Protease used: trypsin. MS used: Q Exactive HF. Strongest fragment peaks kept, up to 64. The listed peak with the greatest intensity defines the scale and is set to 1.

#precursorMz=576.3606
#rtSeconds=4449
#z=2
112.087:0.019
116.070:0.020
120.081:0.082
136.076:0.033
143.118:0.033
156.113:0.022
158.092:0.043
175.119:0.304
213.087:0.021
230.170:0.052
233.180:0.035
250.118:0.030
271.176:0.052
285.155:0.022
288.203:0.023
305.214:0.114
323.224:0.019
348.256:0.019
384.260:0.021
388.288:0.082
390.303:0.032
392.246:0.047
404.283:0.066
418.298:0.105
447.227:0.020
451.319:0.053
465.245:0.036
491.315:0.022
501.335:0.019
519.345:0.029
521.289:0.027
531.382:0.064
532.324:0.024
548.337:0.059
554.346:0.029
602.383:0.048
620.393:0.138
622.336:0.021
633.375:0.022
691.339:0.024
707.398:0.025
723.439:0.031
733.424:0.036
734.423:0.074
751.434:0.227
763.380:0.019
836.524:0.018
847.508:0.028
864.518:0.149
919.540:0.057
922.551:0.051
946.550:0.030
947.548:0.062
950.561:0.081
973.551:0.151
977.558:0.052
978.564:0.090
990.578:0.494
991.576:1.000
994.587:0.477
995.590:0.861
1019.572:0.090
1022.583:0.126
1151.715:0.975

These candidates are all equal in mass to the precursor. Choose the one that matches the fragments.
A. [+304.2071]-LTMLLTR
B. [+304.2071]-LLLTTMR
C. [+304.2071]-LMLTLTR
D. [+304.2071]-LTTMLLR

D, which is [+304.2071]-LTTMLLR. Matched b and y ions per candidate: 5 for A, 4 for B, 3 for C and 10 for D.

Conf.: secure
Annotated peaks: 112.087 -> imm(R-NH3), 158.092 -> y1-NH3, 175.119 -> y1, 271.176 -> y2-NH3, 288.203 -> y2, 305.214 -> whole tag, 384.260 -> y3-NH3, 390.303 -> a1, 418.298 -> b1, 501.335 -> b2-H2O, 519.345 -> b2, 532.324 -> y4, 602.383 -> b3-H2O, 620.393 -> b3, 633.375 -> y5, 723.439 -> a4, 733.424 -> b4-H2O, 734.423 -> y6, 751.434 -> b4, 836.524 -> a5, 864.518 -> b5, 1151.715 -> parent